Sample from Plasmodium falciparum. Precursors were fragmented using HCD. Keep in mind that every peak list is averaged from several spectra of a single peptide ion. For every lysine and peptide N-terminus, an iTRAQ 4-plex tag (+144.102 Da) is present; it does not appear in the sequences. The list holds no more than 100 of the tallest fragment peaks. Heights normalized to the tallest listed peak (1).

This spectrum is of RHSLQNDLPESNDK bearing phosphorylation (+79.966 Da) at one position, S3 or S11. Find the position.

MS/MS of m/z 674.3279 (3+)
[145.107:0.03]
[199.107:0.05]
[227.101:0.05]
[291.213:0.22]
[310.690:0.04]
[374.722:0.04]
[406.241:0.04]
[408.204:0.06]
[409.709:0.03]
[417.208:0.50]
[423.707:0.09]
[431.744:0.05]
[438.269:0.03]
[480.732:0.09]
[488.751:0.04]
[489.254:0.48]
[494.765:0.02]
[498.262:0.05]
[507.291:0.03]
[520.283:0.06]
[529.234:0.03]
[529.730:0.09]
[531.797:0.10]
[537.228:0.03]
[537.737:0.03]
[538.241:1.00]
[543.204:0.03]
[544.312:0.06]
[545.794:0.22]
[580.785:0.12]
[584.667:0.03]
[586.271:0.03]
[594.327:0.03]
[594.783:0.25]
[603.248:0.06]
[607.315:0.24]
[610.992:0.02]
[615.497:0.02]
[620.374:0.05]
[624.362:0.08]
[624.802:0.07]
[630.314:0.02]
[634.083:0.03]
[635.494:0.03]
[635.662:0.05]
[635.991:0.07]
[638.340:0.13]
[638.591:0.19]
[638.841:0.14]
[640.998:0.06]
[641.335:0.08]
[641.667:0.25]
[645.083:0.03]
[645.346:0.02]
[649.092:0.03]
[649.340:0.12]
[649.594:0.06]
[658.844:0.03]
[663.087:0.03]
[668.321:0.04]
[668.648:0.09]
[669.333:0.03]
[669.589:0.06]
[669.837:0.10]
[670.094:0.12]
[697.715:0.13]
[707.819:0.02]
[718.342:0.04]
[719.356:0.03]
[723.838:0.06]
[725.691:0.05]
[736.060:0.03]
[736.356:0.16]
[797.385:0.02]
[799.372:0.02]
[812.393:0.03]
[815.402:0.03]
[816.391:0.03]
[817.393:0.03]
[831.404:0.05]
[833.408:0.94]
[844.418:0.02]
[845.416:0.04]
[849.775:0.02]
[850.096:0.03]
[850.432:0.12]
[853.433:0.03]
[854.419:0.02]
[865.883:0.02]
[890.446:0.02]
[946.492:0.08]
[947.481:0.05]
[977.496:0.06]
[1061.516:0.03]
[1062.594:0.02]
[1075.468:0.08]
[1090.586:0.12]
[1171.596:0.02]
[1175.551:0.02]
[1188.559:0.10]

Looking at y6++ at 417.208, b7++ at 538.241 and y6 at 833.408, the match is with S3, not with S11. S3 is the modified position, so the peptide reads RHS[Phospho]LQNDLPESNDK.

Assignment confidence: high, 99%
Ion assignments:
145.107  intact tag
199.107  internal PE-CO
227.101  internal PE
291.213  y1
310.690  b4-H3PO4++
374.722  b5-H3PO4++
406.241  y2
408.204  y6-H2O++
417.208  y6++
423.707  b5++
431.744  b6-H3PO4++
438.269  b2
480.732  b6++
489.254  b7-H3PO4++
507.291  b3-H3PO4
520.283  y3
529.234  b7-H2O++
529.730  b7-NH3++
538.241  b7++
543.204  internal PESND
545.794  b8-H3PO4++
586.271  b8-NH3++
594.327  b9-H3PO4++
594.783  b8++
607.315  y4
620.374  b4-H3PO4
641.667  precursor-H3PO4+++
658.844  b10-H3PO4++
668.321  precursor-H2O+++
668.648  precursor-NH3+++
718.342  b4
719.356  b4 iso1
736.356  y5
815.402  y6-H2O
816.391  y6-NH3
833.408  y6
865.883  b13++
946.492  y7
947.481  y7 iso1
977.496  b7-H3PO4
1061.516  y8
1075.468  b7
1090.586  b8-H3PO4
1175.551  y9
1188.559  b8